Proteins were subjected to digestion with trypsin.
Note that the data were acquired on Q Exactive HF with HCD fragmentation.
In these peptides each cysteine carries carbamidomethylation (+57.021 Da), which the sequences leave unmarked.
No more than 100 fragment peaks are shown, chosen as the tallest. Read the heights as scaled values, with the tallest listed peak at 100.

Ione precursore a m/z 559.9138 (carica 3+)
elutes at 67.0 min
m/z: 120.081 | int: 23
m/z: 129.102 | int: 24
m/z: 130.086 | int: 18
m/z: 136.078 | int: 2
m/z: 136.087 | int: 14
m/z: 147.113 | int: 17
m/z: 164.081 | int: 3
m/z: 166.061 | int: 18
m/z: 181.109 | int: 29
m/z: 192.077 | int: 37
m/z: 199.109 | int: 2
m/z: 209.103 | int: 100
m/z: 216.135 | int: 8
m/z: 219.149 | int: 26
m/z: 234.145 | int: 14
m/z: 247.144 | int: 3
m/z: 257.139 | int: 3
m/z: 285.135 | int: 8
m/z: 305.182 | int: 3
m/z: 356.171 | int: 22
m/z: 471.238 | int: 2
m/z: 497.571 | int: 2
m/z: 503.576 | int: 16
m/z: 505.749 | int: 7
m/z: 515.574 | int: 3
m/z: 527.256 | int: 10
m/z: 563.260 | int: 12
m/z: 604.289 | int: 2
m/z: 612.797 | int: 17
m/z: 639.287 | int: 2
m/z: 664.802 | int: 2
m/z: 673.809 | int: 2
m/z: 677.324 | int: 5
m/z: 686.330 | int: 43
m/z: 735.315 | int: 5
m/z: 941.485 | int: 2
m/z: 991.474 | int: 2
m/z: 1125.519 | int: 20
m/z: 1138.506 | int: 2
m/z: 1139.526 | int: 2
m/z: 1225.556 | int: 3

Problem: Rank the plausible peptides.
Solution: AHFVDS(ph)SERYTASK
Probability: 95%

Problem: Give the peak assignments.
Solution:
b2: 209.10
y12-H3PO4²⁺: 686.33
a2: 181.11
internal FV-CO: 219.15
y1-H2O: 129.10
F immonium: 120.08
b3: 356.17
y10-H3PO4: 1125.52
y1-NH3: 130.09
y11-H3PO4²⁺: 612.80
y1: 147.11
y2: 234.15
y10-H3PO4²⁺: 563.26
precursor-H3PO4³⁺: 527.26
y2-H2O: 216.14
internal HF: 285.14
y9-H3PO4²⁺: 505.75
y12²⁺: 735.32
internal FV: 247.14
y3: 305.18
internal HF-CO: 257.14
b12-H3PO4²⁺: 673.81
y8²⁺: 471.24
b6-H3PO4: 639.29
Y immonium: 136.08

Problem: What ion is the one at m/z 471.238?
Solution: m/z 471.238 is due to y8²⁺, that is, the last 8 residues (SERYTASK), charge 2+.

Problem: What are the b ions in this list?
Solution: b2 and b3.